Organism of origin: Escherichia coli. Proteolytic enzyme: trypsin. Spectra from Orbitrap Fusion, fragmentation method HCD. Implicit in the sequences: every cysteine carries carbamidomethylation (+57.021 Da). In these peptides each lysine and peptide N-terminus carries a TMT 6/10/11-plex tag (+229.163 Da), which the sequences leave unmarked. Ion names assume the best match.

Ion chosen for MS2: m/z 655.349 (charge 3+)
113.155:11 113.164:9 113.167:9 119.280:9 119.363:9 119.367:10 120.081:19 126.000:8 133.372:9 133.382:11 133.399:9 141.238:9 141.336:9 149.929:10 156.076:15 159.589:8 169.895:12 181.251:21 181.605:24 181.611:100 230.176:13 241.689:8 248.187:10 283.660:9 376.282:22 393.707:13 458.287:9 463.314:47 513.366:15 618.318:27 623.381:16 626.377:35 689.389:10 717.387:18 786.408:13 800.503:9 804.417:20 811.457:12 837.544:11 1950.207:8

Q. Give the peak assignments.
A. {"120.081": "imm(F)", "376.282": "y1+", "458.287": "b2+", "463.314": "y2+", "618.318": "b3+", "626.377": "y3+", "689.389": "a4+", "717.387": "b4+", "786.408": "b5-H2O+", "804.417": "b5+", "811.457": "y5+"}

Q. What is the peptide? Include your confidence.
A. IDCVSFTTGQYSK (confidence 0.99)